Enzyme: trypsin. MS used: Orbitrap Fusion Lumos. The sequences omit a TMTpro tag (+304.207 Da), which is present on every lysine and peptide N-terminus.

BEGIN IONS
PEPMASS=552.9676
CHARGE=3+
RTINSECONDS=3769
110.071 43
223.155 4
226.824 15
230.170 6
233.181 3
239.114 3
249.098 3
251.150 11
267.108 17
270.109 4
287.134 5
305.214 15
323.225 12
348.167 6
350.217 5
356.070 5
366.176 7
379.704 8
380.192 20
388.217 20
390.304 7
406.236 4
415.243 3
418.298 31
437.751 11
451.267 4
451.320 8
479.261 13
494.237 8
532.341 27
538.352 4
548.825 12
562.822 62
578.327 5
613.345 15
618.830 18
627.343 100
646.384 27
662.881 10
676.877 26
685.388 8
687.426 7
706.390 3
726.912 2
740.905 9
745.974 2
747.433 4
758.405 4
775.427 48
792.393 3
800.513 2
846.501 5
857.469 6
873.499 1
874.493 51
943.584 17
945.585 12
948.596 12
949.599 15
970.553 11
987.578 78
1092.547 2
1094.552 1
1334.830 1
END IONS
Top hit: LNNEVLHEVQAS [very high]
Precursor mass error: +0.4 ppm
Bond coverage: 10 of 11
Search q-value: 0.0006
Observed mass: 1655.881 Da
Order not shown by the fragments: A11-S12
Interpreted peaks:
m/z 110.071: imm H
m/z 223.155: int(LH-28)
m/z 239.114: int(HE-28)
m/z 249.098: int(HE-18)
m/z 251.150: int(LH)
m/z 267.108: int(HE)
m/z 287.134: y3-18
m/z 305.214: intact tag
m/z 348.167: int(HEV-18)
m/z 350.217: int(VLH)
m/z 366.176: int(HEV)
m/z 380.192: int(LHE)
m/z 390.304: a1
m/z 418.298: b1
m/z 479.261: int(EVLH)
m/z 494.237: int(HEVQ)
m/z 532.341: b2
m/z 562.822: b7^2
m/z 618.830: b8-17^2
m/z 627.343: b8^2
m/z 646.384: b3
m/z 676.877: b9^2
m/z 740.905: b10^2
m/z 747.433: a4
m/z 758.405: b4-17
m/z 775.427: b4
m/z 846.501: a5
m/z 857.469: b5-17
m/z 874.493: b5
m/z 970.553: b6-17
m/z 987.578: b6